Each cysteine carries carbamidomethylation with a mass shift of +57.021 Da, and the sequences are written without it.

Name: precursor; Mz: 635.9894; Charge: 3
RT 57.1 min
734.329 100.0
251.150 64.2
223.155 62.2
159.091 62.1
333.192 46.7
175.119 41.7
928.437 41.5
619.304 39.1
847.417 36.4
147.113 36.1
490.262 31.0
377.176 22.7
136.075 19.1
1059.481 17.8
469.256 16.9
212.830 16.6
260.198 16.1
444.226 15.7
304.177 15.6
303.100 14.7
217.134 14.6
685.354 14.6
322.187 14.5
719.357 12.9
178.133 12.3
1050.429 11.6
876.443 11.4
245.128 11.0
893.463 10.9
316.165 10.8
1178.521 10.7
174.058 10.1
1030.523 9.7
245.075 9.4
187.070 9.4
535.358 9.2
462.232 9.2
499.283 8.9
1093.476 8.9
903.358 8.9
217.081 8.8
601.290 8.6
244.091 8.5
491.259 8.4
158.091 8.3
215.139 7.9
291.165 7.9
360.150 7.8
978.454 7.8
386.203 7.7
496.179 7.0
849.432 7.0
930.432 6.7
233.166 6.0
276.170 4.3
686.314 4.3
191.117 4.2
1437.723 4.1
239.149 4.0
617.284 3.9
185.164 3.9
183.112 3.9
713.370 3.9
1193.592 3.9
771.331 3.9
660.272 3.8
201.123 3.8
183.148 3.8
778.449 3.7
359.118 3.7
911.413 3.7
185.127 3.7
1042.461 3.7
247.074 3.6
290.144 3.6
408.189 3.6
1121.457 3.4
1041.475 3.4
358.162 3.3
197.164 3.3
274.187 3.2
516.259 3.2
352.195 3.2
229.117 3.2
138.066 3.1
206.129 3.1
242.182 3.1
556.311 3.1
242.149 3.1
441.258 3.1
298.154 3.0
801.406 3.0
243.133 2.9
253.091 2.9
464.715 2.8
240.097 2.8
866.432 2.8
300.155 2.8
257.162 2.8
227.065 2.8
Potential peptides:
  HLAFPFYHDQDFKIK [90%]
Calculated monoisotopic mass: 1904.9574 Da
Mass error: -5.8 ppm
Intensity explained: 29%
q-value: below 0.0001
From protein: Galectin (DPMN_087444, A0A9D4KST6)
Position in protein: 86-100
Measured neutral mass: 1904.946 Da
Order not shown by the fragments: H1-L2, P5-F6, Q10-D11, F12-K13
What each peak is:
- 251.15: b2
- 223.16: a2
- 147.11: y1
- 136.08: immonium Y
- 469.26: b4
- 260.20: y2
- 304.18: b3-H2O
- 322.19: b3
- 719.36: y11++
- 876.44: b7
- 893.46: y7
- 316.17: internal AFP
- 1030.52: y8
- 535.36: y4
- 496.18: internal HDQD
- 686.31: b11++
- 1437.72: y11
- 713.37: b6
- 1193.59: y9
- 660.27: internal PFYHD
- 778.45: y6
- 359.12: internal DQD
- 408.19: internal PFY
- 441.26: a4
Apparently also in the isolation window: KQELGEQDMIDELSDR (3+), giving y1 175.12, b2 257.16, y2 290.14, y3 377.18, b3 386.20, y4 490.26, b5 556.31, y5 619.30, b6 685.35, y6 734.33, y7 847.42, b8 928.44, y8 978.45, b9 1059.48, y9 1093.48

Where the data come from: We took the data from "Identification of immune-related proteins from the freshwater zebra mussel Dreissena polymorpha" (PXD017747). The sample under study is from Dreissena polymorpha. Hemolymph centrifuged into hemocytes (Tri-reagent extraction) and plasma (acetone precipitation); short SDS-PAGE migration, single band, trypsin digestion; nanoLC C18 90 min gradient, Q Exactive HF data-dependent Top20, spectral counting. Digestion: trypsin. Recorded on Q Exactive HF.